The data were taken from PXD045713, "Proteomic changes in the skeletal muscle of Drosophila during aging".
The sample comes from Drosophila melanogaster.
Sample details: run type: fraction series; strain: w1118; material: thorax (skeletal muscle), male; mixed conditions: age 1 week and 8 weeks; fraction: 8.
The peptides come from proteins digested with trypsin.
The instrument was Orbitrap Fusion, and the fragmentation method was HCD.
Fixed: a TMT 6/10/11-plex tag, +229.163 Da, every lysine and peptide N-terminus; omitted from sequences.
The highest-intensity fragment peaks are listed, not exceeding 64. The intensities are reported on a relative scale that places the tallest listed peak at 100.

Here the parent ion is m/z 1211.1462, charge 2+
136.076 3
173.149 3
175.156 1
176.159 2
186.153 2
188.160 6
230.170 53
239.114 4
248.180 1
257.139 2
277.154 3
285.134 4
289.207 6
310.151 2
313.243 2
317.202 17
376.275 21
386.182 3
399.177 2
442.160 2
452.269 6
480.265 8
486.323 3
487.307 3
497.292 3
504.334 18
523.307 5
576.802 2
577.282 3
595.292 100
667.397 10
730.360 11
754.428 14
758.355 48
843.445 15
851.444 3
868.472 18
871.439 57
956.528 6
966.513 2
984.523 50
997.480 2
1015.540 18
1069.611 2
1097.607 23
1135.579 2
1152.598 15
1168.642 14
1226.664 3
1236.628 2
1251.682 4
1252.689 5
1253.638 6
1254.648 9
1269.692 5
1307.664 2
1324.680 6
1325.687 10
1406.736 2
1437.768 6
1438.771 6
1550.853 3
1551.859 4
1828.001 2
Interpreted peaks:
  136.08 immonium Y
  230.17 cleaved tag
  239.11 TH internal
  257.14 HF-CO internal
  277.15 YL internal
  285.13 HF internal
  289.21 a1
  310.15 ATH internal
  317.20 b1
  376.28 y1
  386.18 THF internal
  399.18 HFN internal
  442.16 YDY internal
  452.27 a2
  480.27 b2
  486.32 y2-H2O
  487.31 y2-NH3
  504.33 y2
  577.28 b3-H2O
  595.29 b3
  667.40 y3
  730.36 a4
  754.43 y4
  758.36 b4
  843.45 a5
  851.44 y5-NH3
  868.47 y5
  871.44 b5
  956.53 a6
  966.51 b6-H2O
  984.52 b6
  1015.54 y6
  1069.61 a7
  1097.61 b7
  1135.58 y7-NH3
  1152.60 y7
  1168.64 b8
  1236.63 y8-NH3
  1251.68 b9-H2O
  1252.69 b9-H2O isotope
  1253.64 y8
  1254.65 y8 isotope
  1269.69 b9
  1307.66 y9-NH3
  1324.68 y9
  1325.69 y9 isotope
  1437.77 y10
  1438.77 y10 isotope
  1550.85 y11
  1551.86 y11 isotope
Plausible peptides:
* SYDYLLLATHFNSYQK: confident
Matched intensity: 95%; Bonds covered: 15 of 15; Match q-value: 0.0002; Source protein: Ferritin light chain (Fer2LCH, Q9VA83); Protein positions: 69-84; Organism: Drosophila melanogaster